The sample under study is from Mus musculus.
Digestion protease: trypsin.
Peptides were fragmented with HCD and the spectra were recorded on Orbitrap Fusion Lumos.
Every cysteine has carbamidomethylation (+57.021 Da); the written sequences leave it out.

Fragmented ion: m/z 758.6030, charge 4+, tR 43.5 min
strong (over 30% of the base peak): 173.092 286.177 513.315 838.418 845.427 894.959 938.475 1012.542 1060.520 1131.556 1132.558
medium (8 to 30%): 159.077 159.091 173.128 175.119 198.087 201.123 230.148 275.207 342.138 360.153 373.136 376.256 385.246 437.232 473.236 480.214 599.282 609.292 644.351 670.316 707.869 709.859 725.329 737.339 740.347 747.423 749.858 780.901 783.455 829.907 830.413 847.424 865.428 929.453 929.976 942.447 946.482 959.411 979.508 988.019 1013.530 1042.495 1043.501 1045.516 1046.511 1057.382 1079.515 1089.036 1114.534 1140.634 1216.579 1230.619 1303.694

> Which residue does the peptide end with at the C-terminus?
Lysine (K).

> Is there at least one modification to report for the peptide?
Yep: phosphorylation on S6.

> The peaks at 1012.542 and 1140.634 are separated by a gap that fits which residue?
They sit 128.092 apart, and that matches lysine (K) (residue mass 128.095).

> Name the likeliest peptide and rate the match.
TGSNIS[Phospho]GASSDVSLDEQYKHQLEETKK
Probability: 90%
Other contenders: TGS[Phospho]NISGASSDVSLDEQYKHQLEETKK (confidence 5%)
These differ only in where the modification sits.

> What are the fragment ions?
* 1132.558 = y19^2
* 938.475 = y15^2
* 838.418 = y13^2
* 1012.542 = y8
* 894.959 = y14^2
* 173.128 = internal SL-CO
* 959.411 = b11-H3PO4
* 780.901 = y12^2
* 670.316 = b8-H3PO4
* 1057.382 = b11
* 201.123 = internal SL
* 360.153 = b4
* 473.236 = b5
* 1089.036 = y18^2
* 275.207 = y2
* 376.256 = y3
* 988.019 = y16^2
* 342.138 = b4-H2O
* 830.413 = y13-NH3^2 M+1
* 1045.516 = y17^2
* 1140.634 = y9
* 599.282 = b7-H3PO4
* 373.136 = internal DEQ
* 707.869 = y11-NH3^2
* 979.508 = y16-NH3^2
* 159.077 = b2
* 829.907 = y13-NH3^2
* 230.148 = internal TK
* 747.423 = y6
* 1303.694 = y10